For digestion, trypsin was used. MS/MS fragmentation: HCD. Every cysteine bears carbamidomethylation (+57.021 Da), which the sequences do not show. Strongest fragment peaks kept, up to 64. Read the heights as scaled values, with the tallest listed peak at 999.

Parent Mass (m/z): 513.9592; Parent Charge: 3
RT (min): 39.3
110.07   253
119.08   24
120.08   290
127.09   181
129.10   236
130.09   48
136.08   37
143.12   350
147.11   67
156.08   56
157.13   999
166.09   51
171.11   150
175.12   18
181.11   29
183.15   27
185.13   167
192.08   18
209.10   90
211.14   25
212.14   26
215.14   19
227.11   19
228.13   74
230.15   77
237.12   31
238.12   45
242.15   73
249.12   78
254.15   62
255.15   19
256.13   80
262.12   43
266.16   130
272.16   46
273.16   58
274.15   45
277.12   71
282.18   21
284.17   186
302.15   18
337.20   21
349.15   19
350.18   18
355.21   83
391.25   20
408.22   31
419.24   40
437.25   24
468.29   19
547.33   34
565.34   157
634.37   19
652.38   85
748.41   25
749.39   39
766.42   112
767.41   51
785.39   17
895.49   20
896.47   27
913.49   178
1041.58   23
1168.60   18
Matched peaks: {"y1 +K": 147.11, "y2 +H": 284.17, "y3 +A": 355.21, "y4 +L": 468.29, "y5 +P": 565.34, "y6 +S": 652.38, "y7 +N": 766.42, "y8 +F": 913.49, "b2 +AI": 185.13, "b3 +G": 242.15, "y1-H2O": 129.10, "y1-NH3": 130.09, "y2-H2O": 266.16, "y3-H2O": 337.20, "y6-H2O": 634.37, "y7-H2O": 748.41, "y7-NH3": 749.39, "y8-H2O": 895.49, "y8-NH3": 896.47, "y10-NH3": 1168.60, "a2": 157.13, "int(IG-CO)": 143.12, "int(IG)": 171.11, "int(AH-CO)": 181.11, "int(PL-CO)": 183.15, "int(AH)": 209.10, "int(PL)": 211.14, "int(IT)": 215.14, "int(GIT-H2O)": 254.15, "int(TK[+43.0058]-H2O)": 255.15, "int(FN)": 262.12, "int(GIT)": 272.16, "int(TK[+43.0058])": 273.16, "int(PLA)": 282.18, "int(FNS)": 349.15, "int(PLAH)": 419.24, "H immonium": 110.07, "F immonium": 120.08}
Peptide call: AIGITK[+43.0058]FNSPLAHK (confidence 80%); or [+43.0058]-AIGITKFNSPLAHK (confidence 5%); or something else (confidence 15%)
These differ only in where the modification sits.